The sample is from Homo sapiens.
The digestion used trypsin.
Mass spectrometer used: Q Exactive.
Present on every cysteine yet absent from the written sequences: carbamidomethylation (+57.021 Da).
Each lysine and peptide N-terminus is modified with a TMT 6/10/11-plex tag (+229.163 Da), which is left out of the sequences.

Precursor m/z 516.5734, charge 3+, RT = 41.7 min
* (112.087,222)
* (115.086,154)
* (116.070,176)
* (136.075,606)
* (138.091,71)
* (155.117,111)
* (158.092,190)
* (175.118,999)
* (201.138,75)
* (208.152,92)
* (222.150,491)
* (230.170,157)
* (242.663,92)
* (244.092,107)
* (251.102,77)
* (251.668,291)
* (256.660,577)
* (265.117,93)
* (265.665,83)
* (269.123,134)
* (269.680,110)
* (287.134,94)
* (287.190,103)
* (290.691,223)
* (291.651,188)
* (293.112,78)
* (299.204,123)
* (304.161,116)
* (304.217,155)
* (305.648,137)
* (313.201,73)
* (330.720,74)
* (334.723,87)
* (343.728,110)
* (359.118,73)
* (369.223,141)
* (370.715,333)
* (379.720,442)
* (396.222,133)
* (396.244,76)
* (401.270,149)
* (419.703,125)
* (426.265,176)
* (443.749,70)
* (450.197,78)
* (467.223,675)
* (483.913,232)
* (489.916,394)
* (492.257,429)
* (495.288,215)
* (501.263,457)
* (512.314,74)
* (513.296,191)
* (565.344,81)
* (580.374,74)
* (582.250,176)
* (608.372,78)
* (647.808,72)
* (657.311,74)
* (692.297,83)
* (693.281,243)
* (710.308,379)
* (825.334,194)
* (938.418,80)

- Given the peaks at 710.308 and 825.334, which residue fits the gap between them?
  The peaks are 115.026 apart, matching aspartate (D) with residue mass 115.027.

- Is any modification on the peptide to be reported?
  Yes, as follows: phosphorylation on S3.

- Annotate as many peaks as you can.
  175.118  y1
304.161  y2
467.223  y3
582.250  y4
710.308  y5
825.334  y6
938.418  y7
287.190  b1
222.150  b2^2+
305.648  b3^2+
419.703  b5^2+
158.092  y1-NH3
287.134  y2-NH3
450.197  y3-NH3
692.297  y5-H2O
693.281  y5-NH3
426.265  b2-NH3
512.314  b3-H3PO4
256.660  b3-H3PO4^2+
313.201  b4-H3PO4^2+
370.715  b5-H3PO4^2+
492.257  b7-H3PO4^2+
483.913  p-H3PO4^3+
244.092  int. DQ
265.117  int. YE-CO
293.112  int. YE
359.118  int. DQD
112.087  immonium R-NH3
136.075  immonium Y
230.170  whole tag

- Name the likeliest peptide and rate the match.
  GRS(ph)IDQDYER (0.99)